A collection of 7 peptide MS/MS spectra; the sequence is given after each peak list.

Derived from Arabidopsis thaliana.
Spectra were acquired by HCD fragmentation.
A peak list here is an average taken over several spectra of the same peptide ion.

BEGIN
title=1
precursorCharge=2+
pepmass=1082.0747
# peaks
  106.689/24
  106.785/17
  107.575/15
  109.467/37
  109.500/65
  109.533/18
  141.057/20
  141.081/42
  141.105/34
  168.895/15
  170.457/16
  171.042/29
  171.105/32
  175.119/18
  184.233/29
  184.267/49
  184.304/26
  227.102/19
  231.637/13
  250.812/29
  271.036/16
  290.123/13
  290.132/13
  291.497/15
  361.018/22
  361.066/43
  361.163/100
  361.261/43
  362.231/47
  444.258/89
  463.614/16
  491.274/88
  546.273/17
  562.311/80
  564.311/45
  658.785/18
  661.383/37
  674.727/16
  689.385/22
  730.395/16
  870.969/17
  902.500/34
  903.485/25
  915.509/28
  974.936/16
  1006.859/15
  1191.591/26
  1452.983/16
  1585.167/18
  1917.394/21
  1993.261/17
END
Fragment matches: y1 (175.119); y8 (915.509); y10 (1191.591); b1 (362.231); b2 (491.274); b3 (562.311); b4 (661.383)
Sequences that fit:
* (itraq8)-GEAVPVDFEGPILVC(cam)TR (high)

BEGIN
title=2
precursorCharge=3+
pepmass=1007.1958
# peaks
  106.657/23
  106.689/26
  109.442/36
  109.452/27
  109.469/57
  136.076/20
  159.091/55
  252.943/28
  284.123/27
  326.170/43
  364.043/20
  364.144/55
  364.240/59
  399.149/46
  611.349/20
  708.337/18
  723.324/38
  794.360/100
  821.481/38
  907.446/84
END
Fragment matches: y2 (611.349); y4 (821.481); b3 (723.324); b4 (794.360); b5 (907.446); internal PAD (284.123); internal PLD (326.170); internal PADD (399.149); Imm-W (159.091)
Sequences that fit:
* (itraq8)-C(cam)EEAIPLDAWVPADDVLPLC(cam)K(itraq8) (high)

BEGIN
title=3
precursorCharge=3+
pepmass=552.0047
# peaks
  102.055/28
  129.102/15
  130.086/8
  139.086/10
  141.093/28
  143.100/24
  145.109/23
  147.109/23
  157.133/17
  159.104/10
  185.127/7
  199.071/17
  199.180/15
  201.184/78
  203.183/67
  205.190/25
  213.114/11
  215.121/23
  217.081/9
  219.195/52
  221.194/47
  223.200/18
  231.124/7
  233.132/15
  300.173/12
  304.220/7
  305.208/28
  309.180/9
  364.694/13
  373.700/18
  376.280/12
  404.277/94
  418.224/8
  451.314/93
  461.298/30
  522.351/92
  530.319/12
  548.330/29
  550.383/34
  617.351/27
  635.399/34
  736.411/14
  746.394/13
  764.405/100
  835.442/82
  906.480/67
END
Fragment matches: y1 (451.314); y2 (522.351); b1 (404.277); b2 (461.298); b3 (548.330); b5 (764.405); b6 (835.442); b7 (906.480); b3-H2O (530.319); b4-H2O (617.351); b5-H2O (746.394); a1 (376.280); a5 (736.411); internal AL-CO (157.133); internal AL (185.127); internal SE-H2O (199.071); internal SE (217.081); Imm-E (102.055); cleaved tag (305.208)
Sequences that fit:
* (itraq8)-VGSSEAALLAK(itraq8) (very high)

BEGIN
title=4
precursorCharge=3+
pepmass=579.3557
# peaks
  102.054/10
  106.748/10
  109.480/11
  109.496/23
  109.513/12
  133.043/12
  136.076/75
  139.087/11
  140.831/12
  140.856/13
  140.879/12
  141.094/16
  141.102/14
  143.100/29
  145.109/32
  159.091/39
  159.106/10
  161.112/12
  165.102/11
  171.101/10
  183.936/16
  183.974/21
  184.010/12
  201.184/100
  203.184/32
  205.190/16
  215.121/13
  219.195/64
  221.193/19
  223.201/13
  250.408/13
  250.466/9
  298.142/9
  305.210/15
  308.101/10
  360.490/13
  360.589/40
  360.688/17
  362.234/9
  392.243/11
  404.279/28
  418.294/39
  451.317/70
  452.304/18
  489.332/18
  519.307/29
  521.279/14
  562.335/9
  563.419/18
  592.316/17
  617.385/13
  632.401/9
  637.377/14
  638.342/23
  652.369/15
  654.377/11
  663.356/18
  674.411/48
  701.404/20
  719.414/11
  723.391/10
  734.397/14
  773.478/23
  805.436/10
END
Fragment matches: y1 (451.317); y3 (637.377); b1 (418.294); b2 (489.332); b3 (617.385); b4 (674.411); b5 (773.478); y4-NH3 (719.414); cleaved tag (305.210)
Sequences that fit:
* (itraq8)-IAQGVVGAVADK(itraq8) (very high)

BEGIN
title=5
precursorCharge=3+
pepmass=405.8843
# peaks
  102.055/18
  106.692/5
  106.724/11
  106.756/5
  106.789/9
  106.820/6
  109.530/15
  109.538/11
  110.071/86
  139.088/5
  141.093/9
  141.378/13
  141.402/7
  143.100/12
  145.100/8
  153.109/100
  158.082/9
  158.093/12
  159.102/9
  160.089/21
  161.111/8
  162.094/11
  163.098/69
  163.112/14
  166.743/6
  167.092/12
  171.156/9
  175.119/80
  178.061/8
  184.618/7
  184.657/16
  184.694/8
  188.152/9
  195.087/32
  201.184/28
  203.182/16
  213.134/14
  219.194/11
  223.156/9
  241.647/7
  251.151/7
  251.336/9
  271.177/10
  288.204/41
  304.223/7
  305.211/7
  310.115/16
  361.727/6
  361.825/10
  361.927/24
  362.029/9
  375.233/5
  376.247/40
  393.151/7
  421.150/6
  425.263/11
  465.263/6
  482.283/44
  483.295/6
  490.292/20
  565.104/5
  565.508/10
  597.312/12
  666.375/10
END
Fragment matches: y1 (175.119); y2 (288.204); y3 (425.263); y3++ (213.134); y4 (482.283); y4++ (241.647); y5 (597.312); b1 (376.247); b2 (490.292); y1-NH3 (158.093); y2-NH3 (271.177); y4-NH3 (465.263); internal DGH (310.115); Imm-E (102.055); Imm-H (110.071); cleaved tag (305.211)
Sequences that fit:
* (itraq8)-ANEDGHIR (very high)

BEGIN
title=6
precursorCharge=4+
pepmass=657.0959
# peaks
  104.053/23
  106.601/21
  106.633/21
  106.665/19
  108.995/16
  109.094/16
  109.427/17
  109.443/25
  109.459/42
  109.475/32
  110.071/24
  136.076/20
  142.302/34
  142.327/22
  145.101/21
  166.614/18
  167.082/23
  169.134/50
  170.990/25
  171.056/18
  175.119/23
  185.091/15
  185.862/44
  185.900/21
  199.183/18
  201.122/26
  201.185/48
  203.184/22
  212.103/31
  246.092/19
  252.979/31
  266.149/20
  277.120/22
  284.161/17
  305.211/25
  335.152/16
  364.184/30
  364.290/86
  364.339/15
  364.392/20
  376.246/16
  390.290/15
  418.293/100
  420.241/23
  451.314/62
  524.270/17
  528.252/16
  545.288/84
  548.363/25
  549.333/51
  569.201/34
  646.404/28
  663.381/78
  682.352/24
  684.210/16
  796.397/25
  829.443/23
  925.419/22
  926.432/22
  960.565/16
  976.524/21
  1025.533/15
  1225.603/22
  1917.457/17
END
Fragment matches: y1 (175.119); y2 (335.152); y4 (545.288); y5 (682.352); y6 (796.397); y7 (925.419); b1 (418.293); b2 (549.333); b3 (663.381); b6 (960.565); y4-NH3 (528.252); b5-H2O (829.443); a1 (390.290); internal PVS-H2O (266.149); internal PVS (284.161); Imm-M (104.053); Imm-H (110.071); cleaved tag (305.211); y7 iso1 (926.432)
Sequences that fit:
* (itraq8)-LMNPSLMNPVSLVENHPLC(cam)R (very high)

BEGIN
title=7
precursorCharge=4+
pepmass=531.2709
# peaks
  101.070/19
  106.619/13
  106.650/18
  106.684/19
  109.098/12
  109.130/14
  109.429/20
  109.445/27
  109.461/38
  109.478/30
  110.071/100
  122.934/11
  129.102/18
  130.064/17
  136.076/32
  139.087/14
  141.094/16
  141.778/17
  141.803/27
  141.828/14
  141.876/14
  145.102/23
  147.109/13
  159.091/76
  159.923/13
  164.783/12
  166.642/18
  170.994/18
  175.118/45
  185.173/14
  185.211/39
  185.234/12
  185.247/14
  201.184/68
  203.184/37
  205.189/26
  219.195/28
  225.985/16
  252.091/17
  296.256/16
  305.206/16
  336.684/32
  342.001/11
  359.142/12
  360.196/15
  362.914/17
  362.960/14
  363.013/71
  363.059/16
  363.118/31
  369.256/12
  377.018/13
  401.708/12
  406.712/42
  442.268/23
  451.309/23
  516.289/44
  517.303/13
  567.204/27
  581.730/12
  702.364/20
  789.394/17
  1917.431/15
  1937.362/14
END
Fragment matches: y1 (175.118); y3 (360.196); y5 (516.289); y6 (702.364); y7 (789.394); b1 (442.268); b3++ (336.684); b5-H2O++ (406.712); Imm-Q (101.070); Imm-H (110.071); Imm-W (159.091); cleaved tag (305.206)
Sequences that fit:
* (itraq8)-HETASIDQFSWGVANR (high)
* (itraq8)-HETADINTFSWGVANR (very low)